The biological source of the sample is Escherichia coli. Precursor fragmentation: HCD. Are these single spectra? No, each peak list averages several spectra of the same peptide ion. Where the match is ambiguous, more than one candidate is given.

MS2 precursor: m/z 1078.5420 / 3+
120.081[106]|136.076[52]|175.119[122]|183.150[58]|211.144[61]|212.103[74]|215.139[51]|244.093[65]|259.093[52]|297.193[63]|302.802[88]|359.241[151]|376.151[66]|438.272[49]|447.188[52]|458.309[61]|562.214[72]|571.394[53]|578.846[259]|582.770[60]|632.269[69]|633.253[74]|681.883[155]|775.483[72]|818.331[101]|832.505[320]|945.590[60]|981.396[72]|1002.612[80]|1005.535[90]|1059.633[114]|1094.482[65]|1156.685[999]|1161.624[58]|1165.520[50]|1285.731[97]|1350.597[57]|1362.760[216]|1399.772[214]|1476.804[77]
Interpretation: ADPDYANAYLANALEEINEPGGLGGFLVALR (0.99)
Calculated mass: 3232.6041 Da
Matched intensity: 78%
Bond coverage: 19 of 30
Residues the ladder does not order: A1-Y5, N7-A8, N12-A13, L14-I17, G25-F26, A29-L30
Interpreted peaks: imm. F = 120.08 | imm. Y = 136.08 | y1 = 175.12 | int(PGG) = 212.10 | int(NE) = 244.09 | int(EE) = 259.09 | y3 = 359.24 | int(PDY) = 376.15 | int(PDYA) = 447.19 | y4 = 458.31 | b5 = 562.21 | y5 = 571.39 | y12^2 = 578.85 | int(PDYANA) = 632.27 | b6 = 633.25 | y7 = 775.48 | b8 = 818.33 | y8 = 832.51 | y9 = 945.59 | b9 = 981.40 | y10 = 1002.61 | y11 = 1059.63 | b10 = 1094.48 | y12 = 1156.69 | b11 = 1165.52 | y13 = 1285.73 | b13 = 1350.60 | y14 = 1399.77